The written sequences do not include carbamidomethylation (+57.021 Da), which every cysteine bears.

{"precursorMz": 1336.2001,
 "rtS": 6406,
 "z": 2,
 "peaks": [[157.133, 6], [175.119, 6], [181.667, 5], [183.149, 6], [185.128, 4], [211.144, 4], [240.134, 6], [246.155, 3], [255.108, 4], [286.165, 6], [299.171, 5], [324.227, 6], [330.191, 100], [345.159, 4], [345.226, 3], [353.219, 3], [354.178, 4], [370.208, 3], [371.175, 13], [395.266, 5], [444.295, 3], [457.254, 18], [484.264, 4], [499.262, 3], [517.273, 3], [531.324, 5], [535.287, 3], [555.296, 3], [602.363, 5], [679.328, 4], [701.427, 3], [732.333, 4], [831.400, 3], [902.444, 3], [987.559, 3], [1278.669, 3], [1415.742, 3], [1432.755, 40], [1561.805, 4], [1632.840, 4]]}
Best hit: ALGQSVCPILAEPGGSFNTAVASVVAR (secure, 99%)
PTMs: only the fixed ones; Bonds covered: 14 of 26; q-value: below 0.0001; Protein: DUF732 domain-containing protein (Rv3354, O50383); Position in protein: 58-84; Organism: Mycobacterium tuberculosis; Neutral mass: 2670.386 Da; Order taken from the database: A1-L2, G3-Q4, S5-L10, P13-G14, G15-F17, N18-A20
Assignments: 157.133 [a2]; 175.119 [y1]; 185.128 [b2]; 246.155 [y2]; 299.171 [int(LGQ)]; 324.227 [int(PIL)]; 345.226 [y3]; 370.208 [b4]; 371.175 [int(CPI)]; 395.266 [int(PILA)]; 444.295 [y4]; 531.324 [y5]; 602.363 [y6]; 701.427 [y7]; 987.559 [y10]; 1278.669 [y13]; 1415.742 [y15-NH3]; 1432.755 [y15]; 1561.805 [y16]; 1632.840 [y17]

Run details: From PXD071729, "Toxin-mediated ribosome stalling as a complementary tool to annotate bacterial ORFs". Sample: Mycobacterium tuberculosis H37Rv. The sample was digested using trypsin. The data come from Orbitrap Eclipse.